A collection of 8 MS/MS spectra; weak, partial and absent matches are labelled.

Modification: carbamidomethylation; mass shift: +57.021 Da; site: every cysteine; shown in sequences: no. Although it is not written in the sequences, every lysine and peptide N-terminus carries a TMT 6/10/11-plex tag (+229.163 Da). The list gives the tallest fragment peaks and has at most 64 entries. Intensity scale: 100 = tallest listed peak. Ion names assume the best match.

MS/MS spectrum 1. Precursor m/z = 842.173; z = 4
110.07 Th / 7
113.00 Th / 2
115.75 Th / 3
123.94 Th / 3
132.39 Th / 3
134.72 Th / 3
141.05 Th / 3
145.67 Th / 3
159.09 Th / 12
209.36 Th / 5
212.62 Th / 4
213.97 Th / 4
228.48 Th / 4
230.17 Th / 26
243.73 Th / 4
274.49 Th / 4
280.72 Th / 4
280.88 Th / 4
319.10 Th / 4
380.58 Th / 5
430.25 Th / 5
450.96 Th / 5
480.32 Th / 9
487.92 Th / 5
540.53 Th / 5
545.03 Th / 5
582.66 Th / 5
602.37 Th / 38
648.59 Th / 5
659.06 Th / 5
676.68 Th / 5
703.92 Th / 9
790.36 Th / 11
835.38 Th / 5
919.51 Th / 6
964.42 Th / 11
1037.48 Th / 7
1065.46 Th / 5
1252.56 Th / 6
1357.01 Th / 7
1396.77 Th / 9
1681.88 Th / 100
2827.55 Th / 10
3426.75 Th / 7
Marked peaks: [(602.37, "y3"), (230.17, "cleaved tag"), (159.09, "immonium W"), (790.36, "b5"), (964.42, "b7"), (703.92, "y8 2+"), (480.32, "y4 2+"), (110.07, "immonium H"), (1065.46, "b8"), (430.25, "b2")]
Suggested sequence: EAACESSTPSWASDHNYNAVKPEK
Reliability: 90%
Other contenders: none
Molecular formula: C137[13C]12H228N35[15N]3O48S
Cleavages seen: 7 of 23
Neutral mass: 3364.663 Da

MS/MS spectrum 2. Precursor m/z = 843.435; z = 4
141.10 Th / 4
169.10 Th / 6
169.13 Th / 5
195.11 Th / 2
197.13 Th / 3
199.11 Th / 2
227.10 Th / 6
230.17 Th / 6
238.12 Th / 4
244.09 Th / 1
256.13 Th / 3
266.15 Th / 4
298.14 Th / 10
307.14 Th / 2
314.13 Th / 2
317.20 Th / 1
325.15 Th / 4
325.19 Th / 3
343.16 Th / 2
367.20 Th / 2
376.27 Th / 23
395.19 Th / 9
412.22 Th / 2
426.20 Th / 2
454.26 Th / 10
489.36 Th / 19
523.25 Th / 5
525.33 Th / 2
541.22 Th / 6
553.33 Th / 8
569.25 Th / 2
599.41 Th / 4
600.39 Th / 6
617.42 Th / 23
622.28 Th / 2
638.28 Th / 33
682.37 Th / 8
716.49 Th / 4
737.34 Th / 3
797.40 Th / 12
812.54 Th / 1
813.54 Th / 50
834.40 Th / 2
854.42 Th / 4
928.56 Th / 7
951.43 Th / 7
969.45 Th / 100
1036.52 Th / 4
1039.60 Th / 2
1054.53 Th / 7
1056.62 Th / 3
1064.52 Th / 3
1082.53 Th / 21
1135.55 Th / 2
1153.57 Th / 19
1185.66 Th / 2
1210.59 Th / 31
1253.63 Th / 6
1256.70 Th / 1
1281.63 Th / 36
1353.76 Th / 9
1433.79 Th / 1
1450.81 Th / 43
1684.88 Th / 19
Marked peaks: [(969.45, "b7"), (813.54, "y5"), (1450.81, "y11"), (1281.63, "b11"), (638.28, "internal PPAEQD"), (1210.59, "b10"), (376.27, "y1"), (617.42, "y3"), (1082.53, "b8"), (1153.57, "b9"), (489.36, "y2"), (797.40, "b5"), (454.26, "b2"), (298.14, "internal PEA"), (395.19, "internal PEAP"), (1353.76, "y10"), (553.33, "b3"), (682.37, "b4"), (951.43, "b7-H2O"), (928.56, "y6"), (1054.53, "a8"), (169.10, "internal AP"), (227.10, "internal PE"), (230.17, "cleaved tag"), (541.22, "internal PAEQD"), (600.39, "y3-NH3"), (1253.63, "a11"), (169.13, "internal PV-CO"), (523.25, "internal PPAEQ"), (854.42, "b6"), (716.49, "y4"), (141.10, "internal AP-CO"), (238.12, "internal PAS-H2O"), (266.15, "internal APP"), (599.41, "y3-H2O"), (1064.52, "b8-H2O"), (325.19, "internal PVQ"), (256.13, "internal PAS"), (1056.62, "y7"), (197.13, "internal PV"), (343.16, "internal PASS"), (426.20, "internal PAEQ"), (1135.55, "b9-H2O"), (195.11, "internal PP"), (199.11, "internal PE-CO"), (525.33, "a3"), (1039.60, "y7-NH3"), (569.25, "internal PASSPE"), (314.13, "internal SPE"), (1185.66, "y8"), (1433.79, "y11-NH3"), (244.09, "internal QD"), (1256.70, "y9"), (317.20, "b1")]
Suggested sequence: SHVEDGDIAGAPASSPEAPPAEQDPVQLK
Reliability: 99%
Other contenders: none
Molecular formula: C140[13C]8H234N36[15N]2O51
Cleavages seen: 22 of 28
Neutral mass: 3369.711 Da

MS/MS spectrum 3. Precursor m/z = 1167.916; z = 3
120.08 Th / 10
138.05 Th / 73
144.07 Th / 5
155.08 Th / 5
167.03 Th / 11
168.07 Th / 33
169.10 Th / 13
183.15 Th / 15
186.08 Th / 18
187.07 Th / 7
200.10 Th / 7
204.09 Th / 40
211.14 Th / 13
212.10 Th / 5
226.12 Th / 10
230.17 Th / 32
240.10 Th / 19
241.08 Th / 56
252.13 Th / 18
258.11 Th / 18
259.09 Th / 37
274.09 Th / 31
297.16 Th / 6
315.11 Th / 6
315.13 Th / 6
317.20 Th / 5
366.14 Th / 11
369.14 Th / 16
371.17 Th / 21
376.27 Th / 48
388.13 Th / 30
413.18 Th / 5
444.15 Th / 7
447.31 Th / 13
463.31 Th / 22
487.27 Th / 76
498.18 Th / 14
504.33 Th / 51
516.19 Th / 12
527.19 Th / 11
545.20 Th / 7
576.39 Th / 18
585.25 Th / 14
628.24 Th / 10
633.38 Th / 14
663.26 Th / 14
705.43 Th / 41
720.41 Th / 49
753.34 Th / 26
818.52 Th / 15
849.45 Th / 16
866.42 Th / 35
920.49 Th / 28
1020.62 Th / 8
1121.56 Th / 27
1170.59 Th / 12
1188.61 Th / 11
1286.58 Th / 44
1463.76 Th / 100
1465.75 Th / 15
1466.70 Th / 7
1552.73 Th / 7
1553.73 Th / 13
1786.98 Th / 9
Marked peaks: [(1463.76, "y11"), (487.27, "b3-H3PO4"), (376.27, "y1"), (1286.58, "b10"), (705.43, "y4"), (866.42, "b6"), (230.17, "cleaved tag"), (753.34, "b5"), (463.31, "y2"), (371.17, "internal CPI"), (576.39, "y3"), (818.52, "y5"), (585.25, "b3"), (1188.61, "b10-H3PO4"), (120.08, "immonium F"), (1786.98, "y14"), (1020.62, "y7"), (545.20, "internal PGCET"), (444.15, "internal PGCE"), (315.11, "internal PGC"), (317.20, "b1")]
Suggested sequence: SST(ph)PAIFASDPATCPIIPGCETTIEISK
Reliability: 60%
Other contenders: SS(ph)TPAIFASDPATCPIIPGCETTIEISK, probability 30%
The fragments leave the site open.
Neutral mass: 3500.726 Da

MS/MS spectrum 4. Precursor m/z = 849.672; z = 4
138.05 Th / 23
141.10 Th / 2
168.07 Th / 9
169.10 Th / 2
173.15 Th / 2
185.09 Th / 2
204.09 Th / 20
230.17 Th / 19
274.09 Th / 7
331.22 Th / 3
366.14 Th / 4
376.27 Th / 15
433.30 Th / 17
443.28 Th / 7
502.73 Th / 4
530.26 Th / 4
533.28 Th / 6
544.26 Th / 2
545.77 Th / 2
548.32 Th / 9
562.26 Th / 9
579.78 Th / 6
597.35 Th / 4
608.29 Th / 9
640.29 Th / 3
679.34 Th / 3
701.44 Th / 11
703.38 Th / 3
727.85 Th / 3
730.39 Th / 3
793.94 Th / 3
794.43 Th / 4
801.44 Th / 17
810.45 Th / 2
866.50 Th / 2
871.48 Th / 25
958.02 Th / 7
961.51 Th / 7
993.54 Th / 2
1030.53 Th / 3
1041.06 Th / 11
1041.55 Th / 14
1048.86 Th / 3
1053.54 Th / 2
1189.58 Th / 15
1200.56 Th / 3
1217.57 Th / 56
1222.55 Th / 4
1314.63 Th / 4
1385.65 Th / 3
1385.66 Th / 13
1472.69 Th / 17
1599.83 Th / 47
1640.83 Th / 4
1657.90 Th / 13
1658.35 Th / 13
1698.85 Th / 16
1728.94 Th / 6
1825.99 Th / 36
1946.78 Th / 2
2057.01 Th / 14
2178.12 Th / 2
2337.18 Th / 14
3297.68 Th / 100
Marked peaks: [(1217.57, "b8"), (1825.99, "y16-H3PO4"), (871.48, "b5"), (230.17, "cleaved tag"), (433.30, "y2"), (1472.69, "b11"), (1189.58, "a8"), (376.27, "y1"), (2337.18, "b20-H3PO4"), (1385.66, "b10"), (1657.90, "y14-H3PO4"), (1041.06, "y19-H3PO4 2+"), (548.32, "y3"), (961.51, "y7"), (1728.94, "y15-H3PO4"), (1314.63, "b9"), (794.43, "y13-H3PO4 2+ M+1"), (1030.53, "y8-H3PO4"), (727.85, "b11-H2O 2+"), (793.94, "y13-H3PO4 2+")]
Suggested sequence: LREQDCGEPASPAASISRLS(ph)GEQVDGK
Reliability: 40%
Other contenders: LREQDCGEPASPAAS(ph)ISRLSGEQVDGK, probability 30%; LREQDCGEPASPAASIS(ph)RLSGEQVDGK, probability 25%
The fragments leave the site open.
Neutral mass: 3394.659 Da

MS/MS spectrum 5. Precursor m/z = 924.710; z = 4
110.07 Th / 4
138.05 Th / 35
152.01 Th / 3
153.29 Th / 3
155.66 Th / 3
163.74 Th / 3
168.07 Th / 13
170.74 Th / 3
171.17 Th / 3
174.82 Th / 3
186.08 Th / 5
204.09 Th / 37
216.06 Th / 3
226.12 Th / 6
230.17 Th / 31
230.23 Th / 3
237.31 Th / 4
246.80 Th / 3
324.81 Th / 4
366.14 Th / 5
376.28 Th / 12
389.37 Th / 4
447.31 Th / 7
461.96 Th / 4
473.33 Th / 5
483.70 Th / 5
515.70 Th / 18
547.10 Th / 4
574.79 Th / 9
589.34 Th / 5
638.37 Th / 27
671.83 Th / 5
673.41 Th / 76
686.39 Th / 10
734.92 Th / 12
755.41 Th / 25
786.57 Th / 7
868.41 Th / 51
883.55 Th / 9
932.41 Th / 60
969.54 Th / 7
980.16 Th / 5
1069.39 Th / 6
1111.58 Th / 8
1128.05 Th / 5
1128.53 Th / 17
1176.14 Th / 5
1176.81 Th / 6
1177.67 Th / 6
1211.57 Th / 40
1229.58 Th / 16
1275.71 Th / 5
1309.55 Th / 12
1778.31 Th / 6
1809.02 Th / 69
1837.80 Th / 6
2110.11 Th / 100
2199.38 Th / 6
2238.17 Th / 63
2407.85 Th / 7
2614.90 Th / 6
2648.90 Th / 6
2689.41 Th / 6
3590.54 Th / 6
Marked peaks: [(2110.11, "y17"), (673.41, "y4"), (1809.02, "y14"), (2238.17, "y18"), (932.41, "b6-H3PO4"), (230.17, "cleaved tag"), (515.70, "b6 2+"), (376.28, "y1"), (883.55, "y6"), (969.54, "y15 2+"), (447.31, "y2"), (226.12, "internal QP"), (110.07, "immonium H")]
Suggested sequence: S(ph)FSM(ox)HDLTTIQGDEPVGQRPYQPLPEAK
Reliability: 60%
Other contenders: SFS(ph)M(ox)HDLTTIQGDEPVGQRPYQPLPEAK, probability 30%
The fragments leave the site open.
Neutral mass: 3694.811 Da

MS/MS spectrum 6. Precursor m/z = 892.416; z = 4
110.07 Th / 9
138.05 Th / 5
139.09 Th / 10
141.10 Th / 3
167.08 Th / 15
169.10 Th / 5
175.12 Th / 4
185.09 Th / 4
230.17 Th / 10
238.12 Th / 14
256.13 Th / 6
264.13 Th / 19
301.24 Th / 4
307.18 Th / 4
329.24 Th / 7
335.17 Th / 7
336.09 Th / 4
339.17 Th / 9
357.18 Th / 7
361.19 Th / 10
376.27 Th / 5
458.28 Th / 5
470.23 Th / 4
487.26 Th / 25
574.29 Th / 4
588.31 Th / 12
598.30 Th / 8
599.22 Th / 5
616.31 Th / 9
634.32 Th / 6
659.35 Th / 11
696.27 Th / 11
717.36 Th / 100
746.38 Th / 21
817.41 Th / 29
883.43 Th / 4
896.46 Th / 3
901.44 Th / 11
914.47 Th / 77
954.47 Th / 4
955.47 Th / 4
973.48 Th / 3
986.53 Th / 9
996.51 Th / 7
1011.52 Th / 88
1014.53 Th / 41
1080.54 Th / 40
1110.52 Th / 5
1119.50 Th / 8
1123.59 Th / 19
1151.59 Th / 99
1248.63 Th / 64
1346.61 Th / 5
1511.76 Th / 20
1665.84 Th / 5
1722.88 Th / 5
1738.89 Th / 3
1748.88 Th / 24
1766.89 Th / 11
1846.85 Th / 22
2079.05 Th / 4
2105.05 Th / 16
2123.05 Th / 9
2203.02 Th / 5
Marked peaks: [(717.36, "b5"), (1151.59, "b9"), (1011.52, "y10"), (914.47, "y9"), (1248.63, "b10"), (1014.53, "b8"), (1080.54, "y11-H3PO4"), (817.41, "y8"), (487.26, "y4"), (1846.85, "b16-H2O"), (746.38, "y7"), (1511.76, "b13-H3PO4"), (1123.59, "a9"), (167.08, "internal PS-H2O"), (238.12, "internal PGT-H2O"), (588.31, "y5"), (901.44, "b7"), (1766.89, "b16-H3PO4"), (659.35, "y6"), (230.17, "cleaved tag"), (986.53, "a8"), (2123.05, "b20-H3PO4"), (110.07, "immonium H"), (996.51, "b8-H2O"), (357.18, "internal TPSA"), (329.24, "b1"), (256.13, "internal PGT"), (2203.02, "b20-H2O"), (1665.84, "b15-H3PO4"), (458.28, "b2"), (169.10, "internal PA"), (1346.61, "y13"), (185.09, "internal PS"), (175.12, "y1"), (336.09, "internal PAS(ph)"), (301.24, "a1"), (883.43, "b7-H2O"), (470.23, "y4-NH3"), (141.10, "internal PA-CO"), (896.46, "y9-H2O")]
Suggested sequence: VESGDPSLHPPPS(ph)PGTPSATPAS(ph)PPASATPSQR
Reliability: 85%
Other contenders: VESGDPSLHPPPSPGT(ph)PSATPAS(ph)PPASATPSQR, probability 5%
The fragments leave the site open.
Molecular formula: C144[13C]4H235N40[15N]O57P2
Cleavages seen: 16 of 32
Neutral mass: 3565.635 Da

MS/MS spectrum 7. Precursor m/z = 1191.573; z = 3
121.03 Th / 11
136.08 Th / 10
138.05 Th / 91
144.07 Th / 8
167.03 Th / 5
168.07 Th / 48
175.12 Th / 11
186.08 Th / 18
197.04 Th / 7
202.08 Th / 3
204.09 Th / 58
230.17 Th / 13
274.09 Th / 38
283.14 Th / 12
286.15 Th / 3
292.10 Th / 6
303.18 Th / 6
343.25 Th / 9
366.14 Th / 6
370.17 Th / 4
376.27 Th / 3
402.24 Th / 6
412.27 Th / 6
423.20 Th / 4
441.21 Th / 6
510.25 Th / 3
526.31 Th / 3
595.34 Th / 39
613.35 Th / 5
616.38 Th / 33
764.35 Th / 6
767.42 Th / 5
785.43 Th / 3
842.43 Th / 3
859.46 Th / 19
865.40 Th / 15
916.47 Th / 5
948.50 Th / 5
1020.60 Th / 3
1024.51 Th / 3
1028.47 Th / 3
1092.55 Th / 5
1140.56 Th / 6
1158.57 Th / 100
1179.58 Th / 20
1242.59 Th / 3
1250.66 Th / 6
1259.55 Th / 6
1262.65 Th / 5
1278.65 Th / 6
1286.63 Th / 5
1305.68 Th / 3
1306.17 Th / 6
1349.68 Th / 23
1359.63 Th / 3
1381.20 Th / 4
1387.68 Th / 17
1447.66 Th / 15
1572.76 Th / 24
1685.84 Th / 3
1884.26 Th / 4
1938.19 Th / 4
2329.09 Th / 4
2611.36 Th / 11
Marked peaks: [(1158.57, "y10"), (616.38, "y5"), (1572.76, "y14"), (1349.68, "b12-H3PO4"), (1179.58, "b10-H3PO4"), (859.46, "y7"), (1387.68, "y12"), (865.40, "b6-H2O"), (1447.66, "b12"), (230.17, "cleaved tag"), (283.14, "internal PAN"), (175.12, "y1"), (136.08, "immonium Y"), (343.25, "b1"), (303.18, "y2"), (402.24, "y3"), (412.27, "b2-H3PO4"), (764.35, "b5-H2O"), (441.21, "internal PANSA"), (1278.65, "b11-H3PO4"), (1259.55, "b10-H2O"), (1140.56, "y10-H2O"), (1092.55, "b9-H3PO4"), (1286.63, "y11"), (613.35, "b4-H3PO4"), (948.50, "b7-H3PO4"), (370.17, "internal PANS"), (1685.84, "y15"), (202.08, "internal NS"), (526.31, "b3-H3PO4"), (842.43, "y7-NH3"), (510.25, "b2"), (785.43, "b6-H3PO4"), (286.15, "y2-NH3")]
Suggested sequence: IS(ph)NSATYSGSVAPANSALGQTQPSDQDTLVQR
Reliability: 98%
Other contenders: none
Molecular formula: C143[13C]4H240N42[15N]O58P
Cleavages seen: 13 of 31
Neutral mass: 3571.697 Da

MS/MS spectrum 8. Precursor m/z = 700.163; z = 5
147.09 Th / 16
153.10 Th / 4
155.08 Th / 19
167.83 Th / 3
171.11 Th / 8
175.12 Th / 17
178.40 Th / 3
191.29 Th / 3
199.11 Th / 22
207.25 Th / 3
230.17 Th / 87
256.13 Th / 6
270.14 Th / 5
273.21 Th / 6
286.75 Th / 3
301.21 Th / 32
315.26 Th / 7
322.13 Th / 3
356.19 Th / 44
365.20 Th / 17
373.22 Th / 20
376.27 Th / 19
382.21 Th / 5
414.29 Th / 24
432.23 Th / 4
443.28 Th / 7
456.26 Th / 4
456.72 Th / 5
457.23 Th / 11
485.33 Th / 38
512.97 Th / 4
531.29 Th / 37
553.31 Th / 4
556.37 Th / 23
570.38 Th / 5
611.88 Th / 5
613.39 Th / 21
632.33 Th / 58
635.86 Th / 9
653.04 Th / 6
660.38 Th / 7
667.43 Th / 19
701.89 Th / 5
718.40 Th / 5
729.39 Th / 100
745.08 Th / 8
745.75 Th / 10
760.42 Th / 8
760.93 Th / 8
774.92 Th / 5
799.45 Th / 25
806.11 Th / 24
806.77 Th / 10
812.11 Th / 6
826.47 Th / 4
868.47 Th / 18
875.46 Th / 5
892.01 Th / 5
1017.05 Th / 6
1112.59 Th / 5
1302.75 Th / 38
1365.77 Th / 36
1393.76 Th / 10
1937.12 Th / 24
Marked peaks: [(729.39, "y7"), (230.17, "cleaved tag"), (632.33, "y6"), (356.19, "y3-NH3"), (485.33, "b3"), (531.29, "y5"), (301.21, "b1"), (799.45, "b7"), (414.29, "b2"), (556.37, "b4"), (199.11, "internal TP"), (613.39, "b5"), (373.22, "y3"), (155.08, "internal PG"), (868.47, "b8-H3PO4"), (365.20, "y7 2+"), (175.12, "y1"), (171.11, "internal TP-CO"), (273.21, "a1"), (256.13, "internal SPA")]
Suggested sequence: ALAAGADS(ph)PKTEEARPSPAPGPGTPTGTPTR
Reliability: 55%
Other contenders: ALAAGADSPKTEEARPSPAPGPGT(ph)PTGTPTR, probability 25%; ALAAGADSPKTEEARPS(ph)PAPGPGTPTGTPTR, probability 10%; another sequence or form, probability 10%
The fragments leave the site open.
Neutral mass: 3495.779 Da

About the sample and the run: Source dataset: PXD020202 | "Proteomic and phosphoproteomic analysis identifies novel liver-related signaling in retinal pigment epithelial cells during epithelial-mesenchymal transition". The biological material was derived from Homo sapiens. Urea lysis, reduction/alkylation, trypsin digestion, TMT 10-plex labelling, high-pH reversed-phase fractionation (24 global, 12 Fe3+-IMAC phospho fractions), nano C18 LC on Q Exactive, data-dependent HCD top 12. Protein digestion was performed with trypsin. The instrument was Q Exactive. Where isotope peaks gave a fragment's charge, it was converted to its singly charged m/z.